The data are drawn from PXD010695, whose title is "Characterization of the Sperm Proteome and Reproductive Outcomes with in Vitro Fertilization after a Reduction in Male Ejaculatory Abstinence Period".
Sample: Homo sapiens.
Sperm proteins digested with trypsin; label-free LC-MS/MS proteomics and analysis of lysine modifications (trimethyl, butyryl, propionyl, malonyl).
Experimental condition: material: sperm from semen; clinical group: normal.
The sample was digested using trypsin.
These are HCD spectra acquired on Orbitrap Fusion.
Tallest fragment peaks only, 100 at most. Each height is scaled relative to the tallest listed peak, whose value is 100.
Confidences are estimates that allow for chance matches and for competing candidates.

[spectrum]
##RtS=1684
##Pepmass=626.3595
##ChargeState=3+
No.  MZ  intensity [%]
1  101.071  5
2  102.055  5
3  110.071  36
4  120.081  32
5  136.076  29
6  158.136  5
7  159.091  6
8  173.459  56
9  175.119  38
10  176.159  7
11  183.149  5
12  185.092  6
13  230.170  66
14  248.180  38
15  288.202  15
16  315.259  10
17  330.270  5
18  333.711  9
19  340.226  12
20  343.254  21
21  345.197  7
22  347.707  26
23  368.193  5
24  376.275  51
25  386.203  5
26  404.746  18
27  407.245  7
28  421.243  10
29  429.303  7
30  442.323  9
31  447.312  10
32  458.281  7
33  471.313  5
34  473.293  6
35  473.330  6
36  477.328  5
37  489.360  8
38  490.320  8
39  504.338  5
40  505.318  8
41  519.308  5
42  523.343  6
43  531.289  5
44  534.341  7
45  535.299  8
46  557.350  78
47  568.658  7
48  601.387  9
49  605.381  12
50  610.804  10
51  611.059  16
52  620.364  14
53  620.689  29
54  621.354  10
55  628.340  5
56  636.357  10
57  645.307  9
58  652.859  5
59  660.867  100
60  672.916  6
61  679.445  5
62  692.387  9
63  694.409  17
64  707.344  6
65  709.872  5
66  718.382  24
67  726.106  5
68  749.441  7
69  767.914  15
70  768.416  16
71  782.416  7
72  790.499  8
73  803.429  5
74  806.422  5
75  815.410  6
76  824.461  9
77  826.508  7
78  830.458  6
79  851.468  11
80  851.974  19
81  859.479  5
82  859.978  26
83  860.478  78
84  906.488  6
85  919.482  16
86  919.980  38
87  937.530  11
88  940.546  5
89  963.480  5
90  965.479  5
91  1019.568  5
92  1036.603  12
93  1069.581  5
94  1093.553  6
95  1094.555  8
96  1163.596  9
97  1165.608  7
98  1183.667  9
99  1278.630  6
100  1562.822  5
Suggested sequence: (tmt)-LVN(deam)HFVEEFK(tmt)R
Match confidence: confident
Other contenders: none found
Elemental formula: C82[13C]8H139N19[15N]2O22 | Error: -2.4 ppm | Matched intensity: 45% | Bond coverage: 9 of 10 | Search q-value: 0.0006 | Protein match: Heat shock 70 kDa protein 1A (HSPA1A, P0DMV8) | Location: 237-247 | Protein's organism: Homo sapiens | Measured neutral mass: 1876.057 Da | Order taken from the database: F9-K10
Peak labels:
m/z 660.87: y8 2+
m/z 557.35: b3
m/z 230.17: whole tag
m/z 175.12: y1
m/z 110.07: imm H
m/z 120.08: imm F
m/z 620.69: precursor-NH3 3+
m/z 347.71: b4 2+
m/z 718.38: y9 2+
m/z 343.25: b1
m/z 851.97: b10 2+
m/z 404.75: y4 2+
m/z 694.41: b4
m/z 768.42: y10 2+ isotope
m/z 767.91: y10 2+
m/z 340.23: y3 2+
m/z 1036.60: y6
m/z 937.53: y5
m/z 421.24: b5 2+
m/z 315.26: a1
m/z 1183.67: y7
m/z 442.32: b2
m/z 535.30: b7 2+
m/z 102.06: imm E
m/z 1019.57: y6-NH3
m/z 1069.58: b7
m/z 679.45: y3
m/z 709.87: y9-NH3 2+
m/z 940.55: b6